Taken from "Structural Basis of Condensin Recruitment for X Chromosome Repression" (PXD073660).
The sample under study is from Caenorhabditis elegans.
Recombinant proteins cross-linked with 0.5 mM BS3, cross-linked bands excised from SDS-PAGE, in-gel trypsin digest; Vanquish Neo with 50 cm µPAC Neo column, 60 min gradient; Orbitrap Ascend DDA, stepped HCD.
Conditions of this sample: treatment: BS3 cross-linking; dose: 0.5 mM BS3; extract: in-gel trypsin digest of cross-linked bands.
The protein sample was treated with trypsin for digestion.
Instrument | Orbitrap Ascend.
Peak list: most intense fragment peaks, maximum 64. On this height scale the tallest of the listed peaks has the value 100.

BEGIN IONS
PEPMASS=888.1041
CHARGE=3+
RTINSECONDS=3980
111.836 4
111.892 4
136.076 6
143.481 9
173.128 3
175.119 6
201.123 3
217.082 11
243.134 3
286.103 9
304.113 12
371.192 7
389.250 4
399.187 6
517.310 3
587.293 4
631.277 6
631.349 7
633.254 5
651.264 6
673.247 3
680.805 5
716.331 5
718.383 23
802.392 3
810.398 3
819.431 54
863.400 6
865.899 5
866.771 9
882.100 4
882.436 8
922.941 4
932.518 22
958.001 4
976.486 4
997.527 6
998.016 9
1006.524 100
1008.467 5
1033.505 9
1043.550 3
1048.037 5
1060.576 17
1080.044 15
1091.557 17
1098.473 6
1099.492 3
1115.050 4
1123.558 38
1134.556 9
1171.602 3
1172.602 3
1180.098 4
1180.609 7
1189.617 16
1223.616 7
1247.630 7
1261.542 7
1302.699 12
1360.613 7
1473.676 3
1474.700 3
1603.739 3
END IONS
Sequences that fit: no confident match
Measured neutral mass: 2661.290 Da